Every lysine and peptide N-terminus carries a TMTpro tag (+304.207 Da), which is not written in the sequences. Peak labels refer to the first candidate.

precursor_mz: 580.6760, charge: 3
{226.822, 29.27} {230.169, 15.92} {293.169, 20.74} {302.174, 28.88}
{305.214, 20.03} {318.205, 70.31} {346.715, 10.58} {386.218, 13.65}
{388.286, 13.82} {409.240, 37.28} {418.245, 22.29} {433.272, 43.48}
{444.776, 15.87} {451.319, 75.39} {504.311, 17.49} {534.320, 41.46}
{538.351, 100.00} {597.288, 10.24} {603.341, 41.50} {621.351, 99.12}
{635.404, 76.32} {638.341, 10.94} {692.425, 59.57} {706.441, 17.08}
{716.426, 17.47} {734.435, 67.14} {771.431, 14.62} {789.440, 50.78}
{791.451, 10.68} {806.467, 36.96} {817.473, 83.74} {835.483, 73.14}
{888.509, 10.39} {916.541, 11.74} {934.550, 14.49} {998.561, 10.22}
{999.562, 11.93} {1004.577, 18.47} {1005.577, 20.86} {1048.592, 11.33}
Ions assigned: 305.214 is tag ion, 318.205 is y3(2+), 346.715 is y4(2+), 433.272 is b1, 451.319 is y1, 534.320 is b2, 538.351 is y2, 603.341 is b3-18, 621.351 is b3, 635.404 is y3, 692.425 is y4, 706.441 is a4, 716.426 is b4-18, 734.435 is b4, 789.440 is y5-17, 806.467 is y5, 817.473 is b5-18, 835.483 is b5, 888.509 is y6-17, 916.541 is b6-18, 934.550 is b6, 1048.592 is b7
Assignment: QTSLTVNGPSK
Estimated confidence: 99%
Elemental formula: C63[13C]14H132N16[15N]4O24 | Calculated monoisotopic mass: 1739.0074 Da | Error: -0.7 ppm | Cleavages seen: 10 of 10 | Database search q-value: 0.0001 | Protein: Large ribosomal subunit protein uL6 (rplF, Q6MJ27) | Protein positions: 129-139 | Protein's organism: Bdellovibrio bacteriovorus | Neutral mass: 1739.006 Da | Residues the ladder does not order: none

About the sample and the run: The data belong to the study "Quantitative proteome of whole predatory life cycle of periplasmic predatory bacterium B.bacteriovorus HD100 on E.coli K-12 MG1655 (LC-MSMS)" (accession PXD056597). Organism of origin: Bdellovibrio bacteriovorus HD100. The protein sample was treated with trypsin for digestion. Mass spectrometer used: Orbitrap Fusion Lumos.